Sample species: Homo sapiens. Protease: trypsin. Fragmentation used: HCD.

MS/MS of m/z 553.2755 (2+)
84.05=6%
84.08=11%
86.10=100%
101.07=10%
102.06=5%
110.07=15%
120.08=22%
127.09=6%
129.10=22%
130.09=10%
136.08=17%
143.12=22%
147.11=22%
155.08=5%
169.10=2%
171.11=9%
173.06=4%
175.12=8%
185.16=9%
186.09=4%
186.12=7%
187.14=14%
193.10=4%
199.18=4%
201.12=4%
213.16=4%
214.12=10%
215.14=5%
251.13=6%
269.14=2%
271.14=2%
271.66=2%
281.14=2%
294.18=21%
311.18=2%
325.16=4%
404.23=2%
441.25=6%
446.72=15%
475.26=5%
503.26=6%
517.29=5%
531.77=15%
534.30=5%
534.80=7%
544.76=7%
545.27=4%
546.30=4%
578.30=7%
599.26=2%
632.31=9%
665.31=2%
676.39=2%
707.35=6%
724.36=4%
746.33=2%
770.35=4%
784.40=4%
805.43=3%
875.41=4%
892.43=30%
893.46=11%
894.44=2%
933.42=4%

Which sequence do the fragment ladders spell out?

A precursor at m/z 553.2755 with charge 2+ means a neutral mass of 1104.536 Da.

The y ions, taken from the C-terminus, build up from water plus a proton (19.018):
y1 147.11: +128.09 = K
y2 294.18: +147.07 = F
y3 441.25: +147.07 = F
y4 578.30: +137.05 = H
y5 707.35: +129.05 = E
y7 892.43: +185.08 = a gap that fits A + N, or G + Q (order open)
The last y ion falls 213.11 short of MH+, which corresponds to a gap that fits G + R, or N + V (order open)

b series, read from the N-terminus, beginning at a proton (1.007):
b2 214.12: +213.11 = a gap that fits G + R, or N + V (order open)
b3 271.14: +57.02 = G
b ion 665.31: +394.17 = an unread stretch
How far from the last b ion to MH+ minus water? 422.22 = an unread stretch

Across the two ladders, b 271.14 to the complement of y 707.35: 128.06 = Q

These steps get as far as [213.11]GQEHFFK, leaving the gaps open.

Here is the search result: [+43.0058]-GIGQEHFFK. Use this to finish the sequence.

[+43.0058]-GI accounts for the 213.11 gap (calc. 213.111).
Total: 1104.535 Da calculated, 1104.536 Da from the precursor.

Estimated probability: 99%
Ion assignments: 84.05 imm. E-H2O, 84.08 imm. K-NH3, 86.10 imm. L/I, 101.07 imm. Q, 102.06 imm. E, 110.07 imm. H, 120.08 imm. F, 129.10 y(1)-H2O, 130.09 y(1)-NH3, 143.12 IG-CO internal, 147.11 y(1), 171.11 IG internal, 186.09 GQ internal, 186.12 a(2), 214.12 b(2), 271.14 b(3), 294.18 y(2), 441.25 y(3), 446.72 y(7)(2+), 503.26 y(8)(2+), 544.76 precursor-NH3(2+), 578.30 y(4), 665.31 b(6), 707.35 y(5), 875.41 y(7)-NH3, 892.43 y(7)